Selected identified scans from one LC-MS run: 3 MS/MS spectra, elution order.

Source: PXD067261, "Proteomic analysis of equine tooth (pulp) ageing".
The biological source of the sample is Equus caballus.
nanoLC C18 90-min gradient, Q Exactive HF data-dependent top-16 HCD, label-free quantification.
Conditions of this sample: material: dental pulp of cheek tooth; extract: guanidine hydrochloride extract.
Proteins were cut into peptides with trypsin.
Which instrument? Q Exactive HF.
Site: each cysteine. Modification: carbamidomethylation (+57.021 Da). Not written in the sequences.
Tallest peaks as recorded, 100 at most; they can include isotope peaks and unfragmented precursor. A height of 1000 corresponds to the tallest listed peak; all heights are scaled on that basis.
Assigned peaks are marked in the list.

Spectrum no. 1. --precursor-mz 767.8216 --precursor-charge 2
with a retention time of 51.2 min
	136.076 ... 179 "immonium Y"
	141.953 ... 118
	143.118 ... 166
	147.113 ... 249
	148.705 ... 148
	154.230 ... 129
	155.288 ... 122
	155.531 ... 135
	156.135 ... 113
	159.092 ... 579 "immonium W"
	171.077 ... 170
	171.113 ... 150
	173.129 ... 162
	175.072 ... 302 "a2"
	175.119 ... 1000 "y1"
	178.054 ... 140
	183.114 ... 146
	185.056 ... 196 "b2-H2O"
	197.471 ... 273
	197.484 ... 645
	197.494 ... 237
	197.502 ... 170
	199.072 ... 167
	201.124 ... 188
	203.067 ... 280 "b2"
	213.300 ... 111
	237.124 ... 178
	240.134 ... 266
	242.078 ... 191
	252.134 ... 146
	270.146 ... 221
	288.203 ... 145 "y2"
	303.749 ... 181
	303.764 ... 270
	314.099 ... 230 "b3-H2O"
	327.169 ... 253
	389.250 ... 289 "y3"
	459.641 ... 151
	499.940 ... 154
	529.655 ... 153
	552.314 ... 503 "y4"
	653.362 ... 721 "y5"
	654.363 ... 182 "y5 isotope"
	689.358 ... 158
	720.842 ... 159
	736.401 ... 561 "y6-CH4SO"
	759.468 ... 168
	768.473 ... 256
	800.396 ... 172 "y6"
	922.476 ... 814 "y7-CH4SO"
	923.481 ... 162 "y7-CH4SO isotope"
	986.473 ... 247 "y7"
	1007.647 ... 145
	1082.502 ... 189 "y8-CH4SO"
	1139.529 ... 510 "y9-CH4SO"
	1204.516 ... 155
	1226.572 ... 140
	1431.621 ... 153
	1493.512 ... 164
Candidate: DSEGCWM(+15.99)TYTLR (99%)
Backbone bonds with an ion: 8 of 11 | Observed mass: 1533.629 Da

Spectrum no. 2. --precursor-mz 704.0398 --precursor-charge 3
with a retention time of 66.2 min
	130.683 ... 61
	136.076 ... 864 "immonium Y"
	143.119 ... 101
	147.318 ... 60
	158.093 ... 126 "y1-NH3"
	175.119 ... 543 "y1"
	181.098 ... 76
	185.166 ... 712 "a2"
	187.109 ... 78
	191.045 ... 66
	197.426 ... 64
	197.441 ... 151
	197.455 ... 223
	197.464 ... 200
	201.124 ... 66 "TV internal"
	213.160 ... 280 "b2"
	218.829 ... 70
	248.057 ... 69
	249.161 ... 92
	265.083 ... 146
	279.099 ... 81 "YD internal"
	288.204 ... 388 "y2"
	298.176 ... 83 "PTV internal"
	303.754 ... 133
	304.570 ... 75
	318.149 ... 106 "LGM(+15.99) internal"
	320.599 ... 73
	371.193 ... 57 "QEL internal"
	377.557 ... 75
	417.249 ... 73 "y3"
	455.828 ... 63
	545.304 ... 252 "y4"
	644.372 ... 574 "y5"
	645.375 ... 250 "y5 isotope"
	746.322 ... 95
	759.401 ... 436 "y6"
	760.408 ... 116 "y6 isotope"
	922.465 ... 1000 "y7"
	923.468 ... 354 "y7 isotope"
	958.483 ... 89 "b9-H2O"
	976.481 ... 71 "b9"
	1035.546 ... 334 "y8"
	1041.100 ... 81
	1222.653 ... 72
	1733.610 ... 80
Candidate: VILGM(+15.99)M(+15.99)TPTVLYDVQELR (99%)
Backbone bonds with an ion: 10 of 17 | Observed mass: 2109.098 Da

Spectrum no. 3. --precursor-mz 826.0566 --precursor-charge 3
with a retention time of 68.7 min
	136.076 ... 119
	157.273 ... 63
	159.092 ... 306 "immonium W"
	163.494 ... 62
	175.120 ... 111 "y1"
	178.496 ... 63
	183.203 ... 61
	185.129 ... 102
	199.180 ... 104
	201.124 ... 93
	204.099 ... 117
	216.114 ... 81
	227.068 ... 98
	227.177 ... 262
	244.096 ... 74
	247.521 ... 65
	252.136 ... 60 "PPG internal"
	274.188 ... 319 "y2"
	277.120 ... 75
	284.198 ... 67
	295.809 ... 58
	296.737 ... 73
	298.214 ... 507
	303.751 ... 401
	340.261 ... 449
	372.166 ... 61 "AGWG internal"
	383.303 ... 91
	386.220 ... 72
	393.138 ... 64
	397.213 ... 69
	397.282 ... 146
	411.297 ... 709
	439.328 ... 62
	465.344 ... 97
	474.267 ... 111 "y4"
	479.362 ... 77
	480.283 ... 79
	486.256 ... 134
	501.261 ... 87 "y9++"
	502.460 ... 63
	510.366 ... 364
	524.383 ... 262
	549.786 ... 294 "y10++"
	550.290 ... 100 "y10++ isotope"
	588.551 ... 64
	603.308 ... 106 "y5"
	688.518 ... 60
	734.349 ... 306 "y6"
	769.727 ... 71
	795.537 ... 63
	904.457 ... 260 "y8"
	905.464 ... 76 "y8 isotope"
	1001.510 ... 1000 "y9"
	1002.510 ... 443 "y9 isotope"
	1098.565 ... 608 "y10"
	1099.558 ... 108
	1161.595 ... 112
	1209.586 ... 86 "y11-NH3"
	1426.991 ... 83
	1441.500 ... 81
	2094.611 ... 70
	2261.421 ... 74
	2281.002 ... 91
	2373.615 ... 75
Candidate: VAGWGSVSDFEDQPPGLMEAEVR (90%)
Backbone bonds with an ion: 8 of 22 | Observed mass: 2475.148 Da